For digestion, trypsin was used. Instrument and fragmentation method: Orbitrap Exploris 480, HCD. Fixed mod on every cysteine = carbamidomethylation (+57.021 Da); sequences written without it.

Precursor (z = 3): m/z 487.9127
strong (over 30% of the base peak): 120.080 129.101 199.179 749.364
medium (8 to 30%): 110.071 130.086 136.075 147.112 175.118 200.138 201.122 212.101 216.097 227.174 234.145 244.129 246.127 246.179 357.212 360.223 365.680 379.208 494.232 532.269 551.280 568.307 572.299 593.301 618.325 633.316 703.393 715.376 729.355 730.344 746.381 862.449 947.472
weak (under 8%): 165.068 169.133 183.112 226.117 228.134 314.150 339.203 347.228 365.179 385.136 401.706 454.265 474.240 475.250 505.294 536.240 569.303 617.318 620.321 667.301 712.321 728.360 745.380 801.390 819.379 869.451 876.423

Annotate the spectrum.
ion	m/z
y1 +K	147.112
y2 +V	246.179
y3 +N	360.223
y4 +D	475.250
y5 +G	532.269
y6 +T	633.316
b2 +KD	244.129
b3 +L	357.212
b4 +P	454.265
b5 +N	568.307
b6 +F	715.376
y1-18	129.101
y1-17	130.086
y7-18	729.355
y7-17	730.344
y7-18^2	365.179
y8-18	876.423
b2-18	226.117
b3-18	339.203
b5-17	551.280
int(PN)	212.101
int(NT)	216.097
imm. F	120.080

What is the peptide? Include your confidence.
1) KDLPNFNTGDNVK, very strong, 99%

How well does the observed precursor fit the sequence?
Referenced to the computed m/z of 487.9159, the error is -6.6 ppm.

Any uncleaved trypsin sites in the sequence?
The enzyme failed to cut after K1, giving a count of 1.

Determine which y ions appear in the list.
y1, y2, y3, y4, y5 and y6.

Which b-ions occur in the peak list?
b2, b3, b4, b5 and b6.